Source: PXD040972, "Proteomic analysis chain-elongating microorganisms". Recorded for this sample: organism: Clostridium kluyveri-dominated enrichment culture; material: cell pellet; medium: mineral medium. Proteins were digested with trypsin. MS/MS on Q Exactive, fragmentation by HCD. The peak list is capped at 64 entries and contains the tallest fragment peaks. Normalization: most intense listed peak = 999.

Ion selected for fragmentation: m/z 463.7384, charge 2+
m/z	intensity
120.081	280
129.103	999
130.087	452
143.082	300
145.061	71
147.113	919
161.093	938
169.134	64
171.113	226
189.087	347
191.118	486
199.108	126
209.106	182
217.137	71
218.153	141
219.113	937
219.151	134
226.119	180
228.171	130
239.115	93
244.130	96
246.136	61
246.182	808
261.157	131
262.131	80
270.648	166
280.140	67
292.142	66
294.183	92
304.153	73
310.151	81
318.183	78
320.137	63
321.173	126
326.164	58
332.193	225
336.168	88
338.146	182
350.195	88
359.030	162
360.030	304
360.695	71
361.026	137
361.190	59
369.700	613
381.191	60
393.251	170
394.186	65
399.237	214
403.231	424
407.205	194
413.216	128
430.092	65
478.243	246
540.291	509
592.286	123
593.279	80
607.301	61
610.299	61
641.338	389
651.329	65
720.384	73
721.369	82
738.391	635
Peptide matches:
* TSPTHAANK (confidence 99%)
Calculated mass: 925.4617 Da | Bonds covered: 8 of 8 | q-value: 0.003 | Neutral mass: 925.462 Da | Specificity: one end was not made by the enzyme | Order not shown by the fragments: none
Ions assigned: 129.103 = y1-H2O | 130.087 = y1-NH3 | 143.082 = internal AA | 147.113 = y1 | 161.093 = a2 | 171.113 = internal PT-CO | 189.087 = b2 | 199.108 = internal PT | 209.106 = internal HA | 239.115 = internal TH | 244.130 = y2-NH3 | 261.157 = y2 | 270.648 = y5^2 | 280.140 = internal HAA | 292.142 = internal THA-H2O | 310.151 = internal THA | 321.173 = y6^2 | 332.193 = y3 | 336.168 = internal PTH | 360.695 = y7-H2O^2 | 361.190 = y7-NH3^2 | 369.700 = y7^2 | 381.191 = internal THAA | 394.186 = internal HAAN | 403.231 = y4 | 407.205 = internal PTHA | 413.216 = y8^2 | 478.243 = internal PTHAA | 540.291 = y5 | 592.286 = internal PTHAAN | 641.338 = y6 | 720.384 = y7-H2O | 721.369 = y7-NH3 | 738.391 = y7